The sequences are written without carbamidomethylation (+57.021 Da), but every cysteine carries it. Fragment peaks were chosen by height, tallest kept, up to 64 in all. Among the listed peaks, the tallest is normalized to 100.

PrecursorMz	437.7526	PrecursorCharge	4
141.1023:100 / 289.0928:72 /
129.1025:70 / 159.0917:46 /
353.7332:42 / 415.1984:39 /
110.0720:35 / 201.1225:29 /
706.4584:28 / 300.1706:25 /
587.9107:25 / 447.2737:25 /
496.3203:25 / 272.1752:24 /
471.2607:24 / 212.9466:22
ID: IWDLK(gg)QGSPIHVLK 90%
Mods: a diglycine remnant of ubiquitin on K5; Intensity explained: 57%; Bond coverage: 4 of 13; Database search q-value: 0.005; Taxon: Homo sapiens; Precursor neutral mass: 1746.981 Da
Assignments: y1-H2O = 129.10 | immonium W = 159.09 | y6++ = 353.73 | b3 = 415.20 | immonium H = 110.07 | y6 = 706.46 | b2 = 300.17 | PIHV internal = 447.27 | y4 = 496.32 | a2 = 272.18

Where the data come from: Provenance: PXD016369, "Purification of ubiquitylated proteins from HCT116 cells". Organism(s): Homo sapiens. The sample: strain: HCT116; material: cells; health: colon carcinoma; treatment: untreated; dose: 0 M; time: 0 min; extract: di-Gly peptide enrichment of TUBE-captured ubiquitylated proteins. Enzyme used for proteolysis: trypsin. MS instrument: Q Exactive.